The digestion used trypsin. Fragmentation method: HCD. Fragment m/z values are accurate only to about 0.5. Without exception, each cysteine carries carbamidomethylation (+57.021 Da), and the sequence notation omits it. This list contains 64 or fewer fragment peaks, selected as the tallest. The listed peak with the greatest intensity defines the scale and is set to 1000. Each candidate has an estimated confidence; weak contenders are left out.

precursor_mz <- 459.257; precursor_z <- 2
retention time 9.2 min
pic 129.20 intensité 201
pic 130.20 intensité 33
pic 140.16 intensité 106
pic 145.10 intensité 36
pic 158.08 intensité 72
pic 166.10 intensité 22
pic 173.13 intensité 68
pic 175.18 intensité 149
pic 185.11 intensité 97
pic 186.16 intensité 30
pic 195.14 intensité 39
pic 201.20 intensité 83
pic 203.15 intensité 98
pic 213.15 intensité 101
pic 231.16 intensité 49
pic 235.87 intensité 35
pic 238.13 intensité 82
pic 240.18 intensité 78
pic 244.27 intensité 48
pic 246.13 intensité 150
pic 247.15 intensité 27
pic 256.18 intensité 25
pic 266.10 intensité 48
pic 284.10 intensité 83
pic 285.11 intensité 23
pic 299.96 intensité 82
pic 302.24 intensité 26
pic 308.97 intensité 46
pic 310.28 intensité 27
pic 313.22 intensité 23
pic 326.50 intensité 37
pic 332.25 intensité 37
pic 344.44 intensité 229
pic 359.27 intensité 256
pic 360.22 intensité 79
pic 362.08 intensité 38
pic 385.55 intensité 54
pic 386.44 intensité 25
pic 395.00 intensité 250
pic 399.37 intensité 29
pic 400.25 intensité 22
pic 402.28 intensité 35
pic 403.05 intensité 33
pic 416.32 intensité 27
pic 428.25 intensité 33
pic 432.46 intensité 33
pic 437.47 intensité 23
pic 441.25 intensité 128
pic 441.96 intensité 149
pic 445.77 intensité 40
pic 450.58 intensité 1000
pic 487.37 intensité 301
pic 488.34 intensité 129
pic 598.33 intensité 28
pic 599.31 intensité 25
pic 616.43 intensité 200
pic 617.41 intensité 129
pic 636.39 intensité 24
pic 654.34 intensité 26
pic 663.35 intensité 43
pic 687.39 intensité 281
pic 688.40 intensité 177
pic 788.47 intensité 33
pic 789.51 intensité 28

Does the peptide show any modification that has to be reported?
Negative.

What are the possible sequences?
  ETAEKLAR (0.99)

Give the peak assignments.
y1-17 (158.08); y1 (175.18); a2 (203.15); b2-18 (213.15); b2 (231.16); y2 (246.13); b3-18 (284.10); b3 (302.24); y6^2+ (344.44); y3 (359.27); y3 isotope (360.22); y7^2+ (395.00); prec-18^2+ (450.58); y4 (487.37); y4 isotope (488.34); y5-18 (598.33); y5 (616.43); b6-18 (654.34); y6 (687.39); y7 (788.47)